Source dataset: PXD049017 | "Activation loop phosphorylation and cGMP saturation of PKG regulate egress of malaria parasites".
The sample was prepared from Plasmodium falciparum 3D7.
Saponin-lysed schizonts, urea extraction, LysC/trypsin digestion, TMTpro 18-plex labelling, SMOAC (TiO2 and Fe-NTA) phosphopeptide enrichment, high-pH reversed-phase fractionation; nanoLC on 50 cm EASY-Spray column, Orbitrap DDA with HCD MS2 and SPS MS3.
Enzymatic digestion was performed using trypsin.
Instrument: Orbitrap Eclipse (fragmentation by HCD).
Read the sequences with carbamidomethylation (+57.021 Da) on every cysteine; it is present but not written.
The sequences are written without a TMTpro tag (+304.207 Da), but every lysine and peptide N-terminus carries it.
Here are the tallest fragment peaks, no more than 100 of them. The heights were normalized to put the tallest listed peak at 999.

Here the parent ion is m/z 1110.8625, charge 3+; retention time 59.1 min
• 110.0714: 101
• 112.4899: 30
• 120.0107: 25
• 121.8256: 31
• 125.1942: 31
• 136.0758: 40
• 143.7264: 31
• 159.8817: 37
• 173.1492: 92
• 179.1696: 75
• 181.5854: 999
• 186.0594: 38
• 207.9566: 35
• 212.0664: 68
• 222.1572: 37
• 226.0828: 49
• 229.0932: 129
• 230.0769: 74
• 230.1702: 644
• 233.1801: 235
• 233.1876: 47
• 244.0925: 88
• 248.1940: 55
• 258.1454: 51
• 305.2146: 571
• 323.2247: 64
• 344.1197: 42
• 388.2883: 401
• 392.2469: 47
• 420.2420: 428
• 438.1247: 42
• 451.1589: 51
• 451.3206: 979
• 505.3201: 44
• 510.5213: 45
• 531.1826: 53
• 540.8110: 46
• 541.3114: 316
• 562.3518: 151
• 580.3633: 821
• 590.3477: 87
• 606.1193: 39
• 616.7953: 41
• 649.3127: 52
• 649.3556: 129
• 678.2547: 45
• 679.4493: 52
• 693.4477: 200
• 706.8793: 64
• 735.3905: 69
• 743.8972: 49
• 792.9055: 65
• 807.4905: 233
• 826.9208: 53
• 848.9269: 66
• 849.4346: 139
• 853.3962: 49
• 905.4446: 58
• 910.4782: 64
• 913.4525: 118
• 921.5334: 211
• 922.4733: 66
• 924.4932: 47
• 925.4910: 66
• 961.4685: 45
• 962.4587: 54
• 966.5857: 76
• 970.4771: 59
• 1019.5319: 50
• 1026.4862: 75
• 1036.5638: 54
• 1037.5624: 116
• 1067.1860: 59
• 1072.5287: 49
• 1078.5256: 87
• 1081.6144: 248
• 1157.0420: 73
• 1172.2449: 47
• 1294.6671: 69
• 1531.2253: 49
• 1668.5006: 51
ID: DKNDFS[+79.9663]NGNNENEQDNNIEK
Confidence in the match: 99%
Alternative assignments: none found
Formula: C116[13C]21H216N33[15N]6O54P; Monoisotopic mass: 3329.5619 Da; Intensity explained: 49%; Bonds covered: 9 of 19; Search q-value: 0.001; From protein: Chloroquine resistance marker protein (PF3D7_1343800, C0H5G6); Neutral mass: 3329.566 Da; Residues whose order the peaks leave open: K2-N3, F5-Q14
Peak annotations:
internal NE-H2O 226.0828
internal NN 229.0932
internal ND 230.0769
internal NE 244.0925
cleaved tag 305.2146
internal DNN 344.1197
a1 392.2469
b1 420.2420
y1 451.3206
b4 2+ 541.3114
y2-H2O 562.3518
y2 580.3633
b6-H3PO4 2+ 649.3556
y3 693.4477
y4 807.4905
b10-H3PO4 2+ 848.9269
b11-H3PO4 2+ 913.4525
y5 921.5334
b3 966.5857
b12-H3PO4 2+ 970.4771
y6-NH3 1019.5319
y6 1036.5638
b4 1081.6144